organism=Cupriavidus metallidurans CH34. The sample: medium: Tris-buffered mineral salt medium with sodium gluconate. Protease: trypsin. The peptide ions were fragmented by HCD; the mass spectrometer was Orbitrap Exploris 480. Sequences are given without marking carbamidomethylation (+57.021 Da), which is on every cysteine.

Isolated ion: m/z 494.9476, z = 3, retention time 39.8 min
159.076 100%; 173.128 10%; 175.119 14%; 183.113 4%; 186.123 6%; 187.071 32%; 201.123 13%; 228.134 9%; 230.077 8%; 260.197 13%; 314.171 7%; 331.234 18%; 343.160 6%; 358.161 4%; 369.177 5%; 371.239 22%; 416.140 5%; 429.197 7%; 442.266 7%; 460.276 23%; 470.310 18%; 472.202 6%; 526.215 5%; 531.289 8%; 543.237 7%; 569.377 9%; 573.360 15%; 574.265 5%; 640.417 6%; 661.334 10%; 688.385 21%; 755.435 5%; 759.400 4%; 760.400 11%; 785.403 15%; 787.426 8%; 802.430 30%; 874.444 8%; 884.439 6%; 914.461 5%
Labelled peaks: 175.12 (y_1); 186.12 (y_3^2); 371.24 (y_3); 470.31 (y_4); 569.38 (y_5); 640.42 (y_6); 755.44 (y_7); 914.46 (b_9)
Candidate: KKDDVAADAVVPVR (prob. 90%)
Mods: none
Elemental formula: C64H111N19O21
Monoisotopic mass: 1481.8202 Da
Mass error: +0.5 ppm
Intensity explained: 16%
Backbone bonds with an ion: 6 of 13
Species: Cupriavidus metallidurans
Measured neutral mass: 1481.821 Da
Residues whose order the peaks leave open: K1-A7, P12-V13
Likely also present: DANDIEALK (2+), giving 187.07 (b_2); 260.20 (y_2); 331.23 (y_3); 416.14 (b_4); 460.28 (y_4); 573.36 (y_5); 688.39 (y_6); 802.43 (y_7)